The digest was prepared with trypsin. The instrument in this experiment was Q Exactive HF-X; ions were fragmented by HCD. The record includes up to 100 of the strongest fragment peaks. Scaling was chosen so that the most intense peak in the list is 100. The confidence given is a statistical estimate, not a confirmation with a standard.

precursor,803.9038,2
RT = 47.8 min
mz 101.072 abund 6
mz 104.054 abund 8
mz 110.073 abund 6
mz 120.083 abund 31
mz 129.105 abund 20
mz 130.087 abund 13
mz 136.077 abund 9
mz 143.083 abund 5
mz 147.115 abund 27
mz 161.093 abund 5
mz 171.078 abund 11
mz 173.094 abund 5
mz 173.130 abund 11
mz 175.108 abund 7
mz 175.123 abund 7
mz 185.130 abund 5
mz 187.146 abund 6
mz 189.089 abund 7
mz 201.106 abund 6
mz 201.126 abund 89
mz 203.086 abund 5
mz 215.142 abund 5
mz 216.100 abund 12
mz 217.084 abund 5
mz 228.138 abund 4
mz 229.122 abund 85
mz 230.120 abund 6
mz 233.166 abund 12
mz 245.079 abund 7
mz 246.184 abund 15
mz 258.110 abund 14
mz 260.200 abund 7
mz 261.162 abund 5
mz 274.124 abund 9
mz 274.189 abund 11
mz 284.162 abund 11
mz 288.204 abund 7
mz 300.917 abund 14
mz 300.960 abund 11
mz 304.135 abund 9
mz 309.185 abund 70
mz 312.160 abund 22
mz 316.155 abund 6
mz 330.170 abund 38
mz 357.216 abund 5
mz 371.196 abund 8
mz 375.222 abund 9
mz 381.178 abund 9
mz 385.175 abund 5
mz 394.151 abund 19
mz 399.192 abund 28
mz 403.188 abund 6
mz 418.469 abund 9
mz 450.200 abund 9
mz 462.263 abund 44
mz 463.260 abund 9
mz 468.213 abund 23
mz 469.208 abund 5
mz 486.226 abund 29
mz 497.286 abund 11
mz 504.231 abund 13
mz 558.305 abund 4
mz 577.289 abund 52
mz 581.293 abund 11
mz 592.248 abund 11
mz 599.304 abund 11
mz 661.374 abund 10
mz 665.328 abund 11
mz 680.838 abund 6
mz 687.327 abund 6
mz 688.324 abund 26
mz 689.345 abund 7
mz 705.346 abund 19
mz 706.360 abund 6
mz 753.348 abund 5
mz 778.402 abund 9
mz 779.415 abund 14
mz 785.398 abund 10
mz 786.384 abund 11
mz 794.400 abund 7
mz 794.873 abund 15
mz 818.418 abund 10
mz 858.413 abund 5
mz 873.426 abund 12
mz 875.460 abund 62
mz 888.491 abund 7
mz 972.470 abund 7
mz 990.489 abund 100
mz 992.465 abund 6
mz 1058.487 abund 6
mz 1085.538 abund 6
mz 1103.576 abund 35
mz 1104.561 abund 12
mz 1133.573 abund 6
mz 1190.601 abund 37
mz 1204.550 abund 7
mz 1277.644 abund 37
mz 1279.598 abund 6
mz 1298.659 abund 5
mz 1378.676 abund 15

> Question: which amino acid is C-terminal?
K (lysine).

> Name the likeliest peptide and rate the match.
{"DLTSSIDGLQN(+0.98)SEVK": 0.99}

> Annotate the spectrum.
{"101.072": "immonium Q", "129.105": "y1-18", "130.087": "y1-17", "147.115": "y1", "161.093": "int(TS-28)", "171.078": "int(TS-18)", "187.146": "int(LT-28)", "189.089": "int(TS)", "201.126": "a2", "215.142": "int(LT)", "217.084": "int(SE)", "229.122": "b2", "246.184": "y2", "312.160": "b3-18", "316.155": "int(SID)", "330.170": "b3", "357.216": "y3-18", "375.222": "y3", "399.192": "b4-18", "403.188": "int(SSID)", "462.263": "y4", "486.226": "b5-18", "504.231": "b5", "577.289": "y5", "599.304": "b6-18", "680.838": "y13-18(2+)", "687.327": "y6-18", "688.324": "y6-17", "705.346": "y6", "818.418": "y7", "858.413": "y8-17", "875.460": "y8", "972.470": "y9-18", "990.489": "y9", "1085.538": "y10-18", "1103.576": "y10", "1190.601": "y11", "1277.644": "y12", "1378.676": "y13"}